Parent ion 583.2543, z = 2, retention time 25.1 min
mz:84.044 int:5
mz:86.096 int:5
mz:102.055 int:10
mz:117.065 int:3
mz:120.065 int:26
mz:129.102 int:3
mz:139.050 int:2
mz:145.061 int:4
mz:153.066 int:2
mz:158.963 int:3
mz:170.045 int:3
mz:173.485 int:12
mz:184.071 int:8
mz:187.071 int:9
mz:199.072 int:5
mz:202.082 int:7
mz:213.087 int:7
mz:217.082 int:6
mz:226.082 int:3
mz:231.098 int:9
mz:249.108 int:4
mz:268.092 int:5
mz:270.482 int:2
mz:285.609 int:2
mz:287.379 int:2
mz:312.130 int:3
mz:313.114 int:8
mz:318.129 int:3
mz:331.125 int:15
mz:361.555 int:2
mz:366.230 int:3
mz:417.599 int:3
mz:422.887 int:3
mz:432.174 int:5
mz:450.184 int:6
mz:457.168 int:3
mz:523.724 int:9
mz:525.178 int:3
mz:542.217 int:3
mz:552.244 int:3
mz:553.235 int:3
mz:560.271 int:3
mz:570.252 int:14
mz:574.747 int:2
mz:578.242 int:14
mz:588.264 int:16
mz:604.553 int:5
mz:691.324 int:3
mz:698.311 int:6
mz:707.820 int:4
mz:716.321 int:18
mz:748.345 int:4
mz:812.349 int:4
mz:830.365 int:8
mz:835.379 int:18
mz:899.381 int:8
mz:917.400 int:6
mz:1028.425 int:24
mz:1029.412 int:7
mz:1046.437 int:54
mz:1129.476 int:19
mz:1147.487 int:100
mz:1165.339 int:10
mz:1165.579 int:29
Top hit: GSGESGIQNSET, secure, 99%
Mods: none | Monoisotopic mass: 1164.4895 Da | Cleavages seen: 10 of 11 | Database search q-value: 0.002 | Protein: Dermokine (DMKN, Q6E0U4) | Protein's organism: Homo sapiens | Measured neutral mass: 1164.494 Da
Ion assignments: {"y1+": 120.07, "y2+": 249.11, "y4+": 450.18, "y5+": 578.24, "y6+": 691.32, "y7+": 748.35, "y8+": 835.38, "b2+": 145.06, "b3+": 202.08, "b4+": 331.13, "b7+": 588.26, "b8+": 716.32, "b9+": 830.37, "b10+": 917.40, "b11+": 1046.44, "y1-H2O+": 102.06, "y2-H2O+": 231.10, "y3-H2O+": 318.13, "y4-H2O+": 432.17, "b3-H2O+": 184.07, "b4-H2O+": 313.11, "b6-H2O+": 457.17, "b7-H2O+": 570.25, "b8-H2O+": 698.31, "b9-H2O+": 812.35, "b10-H2O+": 899.38, "b11-H2O+": 1028.43, "b11-NH3+": 1029.41, "a2+": 117.07, "a7+": 560.27, "internal GE": 187.07, "internal ES-H2O": 199.07, "internal ES": 217.08, "imm. E-H2O": 84.04, "imm. L/I": 86.10}

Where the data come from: Biological source: Homo sapiens. Sample conditions: run type: fraction series; strain: SK-N-MC expressing HLA-A*02:01; material: cells; health: Ewing sarcoma; treatment: untreated; extract: HLA class I peptides (bb7.2 immunoprecipitation); fraction: 7. Enzyme: none (no digestion step). The mass spectrometer used for acquisition was Orbitrap Fusion.